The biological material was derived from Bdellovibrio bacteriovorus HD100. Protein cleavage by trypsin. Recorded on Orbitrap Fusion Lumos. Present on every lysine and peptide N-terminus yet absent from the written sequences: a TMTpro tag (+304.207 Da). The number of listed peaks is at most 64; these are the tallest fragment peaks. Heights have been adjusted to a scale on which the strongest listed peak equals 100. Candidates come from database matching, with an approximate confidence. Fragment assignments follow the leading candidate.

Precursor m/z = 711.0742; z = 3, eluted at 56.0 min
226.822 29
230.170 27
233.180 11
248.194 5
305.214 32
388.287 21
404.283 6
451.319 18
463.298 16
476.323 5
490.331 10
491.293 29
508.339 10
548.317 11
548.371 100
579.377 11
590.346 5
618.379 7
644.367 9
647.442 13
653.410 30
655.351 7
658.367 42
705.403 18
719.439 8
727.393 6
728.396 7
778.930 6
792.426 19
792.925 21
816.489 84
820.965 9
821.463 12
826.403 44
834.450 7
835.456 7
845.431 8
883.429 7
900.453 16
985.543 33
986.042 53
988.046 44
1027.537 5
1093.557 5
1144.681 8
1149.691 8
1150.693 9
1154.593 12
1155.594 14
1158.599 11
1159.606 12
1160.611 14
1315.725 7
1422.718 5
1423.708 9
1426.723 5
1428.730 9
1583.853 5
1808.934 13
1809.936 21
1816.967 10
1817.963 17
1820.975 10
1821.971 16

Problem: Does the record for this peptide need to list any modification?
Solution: No.

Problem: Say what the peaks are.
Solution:
- y1 +K, 451.319
- y2 +P, 548.371
- y4 +GN, 719.439
- y5 +P, 816.489
- y7++ +GK, 653.410
- y10++ +GYD, 820.965
- b1 +W, 491.293
- b2 +G, 548.317
- b4 +YD, 826.403
- b5 +G, 883.429
- b6 +K, 1315.725
- b6++, 658.367
- b9 +PGN, 1583.853
- b9++, 792.426
- a1, 463.298
- prec-NH3+++, 705.403
- int(GK), 490.331
- cleaved tag, 305.214
- b9++ isotope, 792.925
- y10++ isotope, 821.463

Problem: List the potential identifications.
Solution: {"WGYDGKPGNPK": "confident, 99%"}